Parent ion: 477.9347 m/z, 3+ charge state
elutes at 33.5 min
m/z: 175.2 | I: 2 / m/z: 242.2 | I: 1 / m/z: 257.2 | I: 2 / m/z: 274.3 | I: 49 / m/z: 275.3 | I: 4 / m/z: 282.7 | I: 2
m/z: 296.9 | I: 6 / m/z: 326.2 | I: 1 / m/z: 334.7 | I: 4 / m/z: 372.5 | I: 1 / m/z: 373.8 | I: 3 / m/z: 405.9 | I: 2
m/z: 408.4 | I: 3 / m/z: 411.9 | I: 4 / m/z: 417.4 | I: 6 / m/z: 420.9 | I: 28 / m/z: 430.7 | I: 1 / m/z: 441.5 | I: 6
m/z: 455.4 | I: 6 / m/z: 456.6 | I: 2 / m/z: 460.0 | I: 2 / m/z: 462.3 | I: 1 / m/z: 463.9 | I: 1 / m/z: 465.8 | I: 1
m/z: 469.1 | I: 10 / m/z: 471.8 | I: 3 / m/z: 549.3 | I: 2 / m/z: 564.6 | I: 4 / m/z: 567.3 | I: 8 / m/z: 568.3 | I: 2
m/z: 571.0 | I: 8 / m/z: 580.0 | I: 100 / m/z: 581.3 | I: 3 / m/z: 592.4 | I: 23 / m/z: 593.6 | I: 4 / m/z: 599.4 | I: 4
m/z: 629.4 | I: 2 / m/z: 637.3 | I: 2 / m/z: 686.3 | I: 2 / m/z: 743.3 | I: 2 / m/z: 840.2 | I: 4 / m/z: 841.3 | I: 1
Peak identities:
274.3: y2
599.4: y5
743.3: y7
420.9: y8^2+
455.4: b3
592.4: b4
296.9: b4^2+
373.8: b6^2+
417.4: b7^2+
580.0: b10^2+
581.3: y5-H2O
334.7: y6-H2O^2+
411.9: y8-H2O^2+
408.4: b7-H2O^2+
571.0: b10-H2O^2+
Leading candidate: (tmt)-GPAHPGSPIDVR (near certain, 99%)
Chemical formula: C60[13C]4H103N18[15N]O18 | Calculated mass: 1430.7833 Da | Matched intensity: 77% | Cleavages seen: 6 of 11 | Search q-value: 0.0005 | Taxon: Homo sapiens

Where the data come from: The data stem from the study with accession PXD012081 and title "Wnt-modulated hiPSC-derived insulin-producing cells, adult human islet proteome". The biological source of the sample is Homo sapiens. Conditions of this sample: run type: fraction series; material: hiPSC-derived pancreatic endocrine cells and adult pancreatic islets (mixed in TMT pool); extract: basic pH reversed-phase peptide fraction. Digest: trypsin. Spectra were recorded on Orbitrap Fusion using CID fragmentation. The fragment scans are low resolution (about ±0.5 m/z).